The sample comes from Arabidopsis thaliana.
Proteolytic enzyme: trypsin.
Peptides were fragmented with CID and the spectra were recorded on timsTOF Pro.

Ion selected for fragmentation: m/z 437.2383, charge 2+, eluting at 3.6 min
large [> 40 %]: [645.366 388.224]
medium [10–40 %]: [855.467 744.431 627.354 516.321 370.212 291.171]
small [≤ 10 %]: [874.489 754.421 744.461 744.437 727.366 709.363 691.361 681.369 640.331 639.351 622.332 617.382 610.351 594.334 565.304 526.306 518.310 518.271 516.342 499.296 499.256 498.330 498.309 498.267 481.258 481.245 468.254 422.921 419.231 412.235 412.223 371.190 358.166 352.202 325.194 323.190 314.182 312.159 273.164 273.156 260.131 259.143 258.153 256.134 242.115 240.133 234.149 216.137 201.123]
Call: EVEKPGSK
Match confidence: very strong, 99%
Mods: none; Chemical formula: C37H64N10O14; Theoretical neutral mass: 872.4603 Da; Mass error: +1.9 ppm; Share of listed intensity explained: 74%; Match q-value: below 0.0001; Observed mass: 872.462 Da; Stretches of unproven order: none
Peaks accounted for:
201.123 → a2
216.137 → y2-H2O
234.149 → y2
242.115 → internal-PGS
273.156 → y3-H2O
291.171 → y3
312.159 → b6-NH3(2+)
314.182 → y6-H2O(2+)
323.190 → y6(2+)
358.166 → b3
370.212 → y4-H2O
371.190 → y4-NH3
388.224 → y4
412.223 → internal-EKPG
468.254 → b4-H2O
498.309 → y5-H2O
499.296 → y5-NH3
516.321 → y5
565.304 → b5-H2O
622.332 → b6-H2O
627.354 → y6-H2O
640.331 → b6
645.366 → y6
709.363 → b7-H2O
727.366 → b7
744.431 → y7